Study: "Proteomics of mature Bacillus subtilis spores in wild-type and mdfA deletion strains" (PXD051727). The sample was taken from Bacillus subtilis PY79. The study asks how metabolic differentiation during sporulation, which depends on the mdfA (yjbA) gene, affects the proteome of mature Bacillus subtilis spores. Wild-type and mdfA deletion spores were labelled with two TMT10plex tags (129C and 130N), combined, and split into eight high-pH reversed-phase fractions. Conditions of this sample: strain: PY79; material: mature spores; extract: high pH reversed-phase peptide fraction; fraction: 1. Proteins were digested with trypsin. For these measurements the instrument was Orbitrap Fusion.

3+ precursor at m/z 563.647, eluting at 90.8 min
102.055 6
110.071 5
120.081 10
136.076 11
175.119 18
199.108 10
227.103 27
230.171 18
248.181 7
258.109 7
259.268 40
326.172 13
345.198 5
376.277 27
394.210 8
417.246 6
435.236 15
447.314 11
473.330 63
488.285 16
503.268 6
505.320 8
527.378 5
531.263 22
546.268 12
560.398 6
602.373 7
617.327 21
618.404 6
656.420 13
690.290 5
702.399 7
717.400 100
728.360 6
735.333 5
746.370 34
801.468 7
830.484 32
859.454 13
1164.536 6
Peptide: [TMT6plex]-ATSLDLLEEAIER (0.99)
Modifications: a TMT 6/10/11-plex tag on the N-terminus; Calculated mass: 1687.9195 Da; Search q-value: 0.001; Precursor neutral mass: 1687.919 Da; Peptide ends: one end was not made by the enzyme
Peaks accounted for: 102.055 -> imm. E; 175.119 -> y1; 230.171 -> intact tag; 417.246 -> y3; 488.285 -> y4; 602.373 -> b4; 617.327 -> y5; 717.400 -> b5; 728.360 -> y6-H2O; 746.370 -> y6; 830.484 -> b6; 859.454 -> y7